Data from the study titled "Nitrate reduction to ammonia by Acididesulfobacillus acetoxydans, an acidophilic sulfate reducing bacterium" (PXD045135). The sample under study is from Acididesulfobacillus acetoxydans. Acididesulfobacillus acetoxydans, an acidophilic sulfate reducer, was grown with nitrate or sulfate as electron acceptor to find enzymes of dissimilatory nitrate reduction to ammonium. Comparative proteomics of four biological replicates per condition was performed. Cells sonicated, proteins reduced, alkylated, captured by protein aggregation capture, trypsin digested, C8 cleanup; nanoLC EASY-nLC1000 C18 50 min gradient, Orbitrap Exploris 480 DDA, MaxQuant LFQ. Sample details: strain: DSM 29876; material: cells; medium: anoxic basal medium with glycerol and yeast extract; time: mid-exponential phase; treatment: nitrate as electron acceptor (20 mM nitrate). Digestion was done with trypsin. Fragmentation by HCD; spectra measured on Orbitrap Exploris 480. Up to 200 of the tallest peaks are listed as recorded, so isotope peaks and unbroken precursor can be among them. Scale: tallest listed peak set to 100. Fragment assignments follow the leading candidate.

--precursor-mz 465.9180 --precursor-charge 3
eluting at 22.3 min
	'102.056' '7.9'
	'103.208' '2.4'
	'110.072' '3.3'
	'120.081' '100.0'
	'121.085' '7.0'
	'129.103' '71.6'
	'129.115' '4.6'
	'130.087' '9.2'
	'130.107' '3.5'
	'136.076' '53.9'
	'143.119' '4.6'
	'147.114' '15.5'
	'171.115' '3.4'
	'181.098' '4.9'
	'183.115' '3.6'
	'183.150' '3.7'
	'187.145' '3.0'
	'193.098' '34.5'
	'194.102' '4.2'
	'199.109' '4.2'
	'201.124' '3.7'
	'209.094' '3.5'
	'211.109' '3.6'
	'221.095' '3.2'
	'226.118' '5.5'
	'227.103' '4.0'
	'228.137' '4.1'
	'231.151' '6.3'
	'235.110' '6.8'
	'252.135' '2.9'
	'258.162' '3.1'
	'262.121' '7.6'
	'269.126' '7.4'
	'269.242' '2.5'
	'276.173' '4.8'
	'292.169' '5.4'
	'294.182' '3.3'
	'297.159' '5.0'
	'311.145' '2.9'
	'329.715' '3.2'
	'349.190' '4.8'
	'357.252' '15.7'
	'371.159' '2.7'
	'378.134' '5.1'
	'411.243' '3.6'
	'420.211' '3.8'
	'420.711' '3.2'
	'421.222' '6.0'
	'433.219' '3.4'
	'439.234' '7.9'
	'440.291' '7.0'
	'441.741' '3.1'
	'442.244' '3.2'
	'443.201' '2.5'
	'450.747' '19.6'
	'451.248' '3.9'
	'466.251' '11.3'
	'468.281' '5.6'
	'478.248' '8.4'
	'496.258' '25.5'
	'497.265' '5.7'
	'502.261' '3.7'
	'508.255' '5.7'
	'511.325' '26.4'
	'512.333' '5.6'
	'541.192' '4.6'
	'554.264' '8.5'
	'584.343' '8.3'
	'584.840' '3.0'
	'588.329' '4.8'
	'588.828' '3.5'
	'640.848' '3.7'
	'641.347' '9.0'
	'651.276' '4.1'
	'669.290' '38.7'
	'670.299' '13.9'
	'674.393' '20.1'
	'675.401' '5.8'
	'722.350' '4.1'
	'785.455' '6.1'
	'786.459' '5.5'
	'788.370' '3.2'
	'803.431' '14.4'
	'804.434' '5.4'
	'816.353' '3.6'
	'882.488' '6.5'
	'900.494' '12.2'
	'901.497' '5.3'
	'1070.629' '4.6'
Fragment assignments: 102.056 = imm. E | 120.081 = imm. F | 121.085 = imm. F isotope | 129.103 = y1-H2O | 130.087 = y1-NH3 | 130.107 = y1-H2O isotope | 136.076 = imm. Y | 147.114 = y1 | 181.098 = T[Dehydrated]P internal | 193.098 = a2 | 194.102 = a2 isotope | 199.109 = PE-CO internal | 209.094 = PE-H2O internal | 221.095 = b2 | 227.103 = PE internal | 235.110 = YA internal | 252.135 = AT[Dehydrated]P internal | 276.173 = KF internal | 292.169 = YK internal | 294.182 = T[Dehydrated]PI internal | 297.159 = b5++ | 349.190 = b3 | 357.252 = y3 | 439.234 = YKF internal | 440.291 = y4 | 441.741 = y8-H2O++ | 442.244 = y8-H2O++ isotope | 450.747 = y8++ | 451.248 = y8++ isotope | 478.248 = b4-H2O | 496.258 = b4 | 497.265 = b4 isotope | 511.325 = y5 | 512.333 = y5 isotope | 588.329 = y10++ | 588.828 = y10++ isotope | 674.393 = y6 | 675.401 = y6 isotope | 722.350 = b6 | 803.431 = y7 | 804.434 = y7 isotope | 882.488 = y8-H2O | 900.494 = y8 | 901.497 = y8 isotope
Proposed peptides:
1. GYKFPEYAT[Dehydrated]PIK - probable
Modified residues: dehydration on T9; Molecular formula: C69H98N14O17; Precursor mass error: +6.2 ppm; Explained intensity: 70%; Bonds covered: 9 of 11; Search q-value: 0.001; Observed mass: 1394.732 Da; Order taken from the database: G1-Y2, P10-I11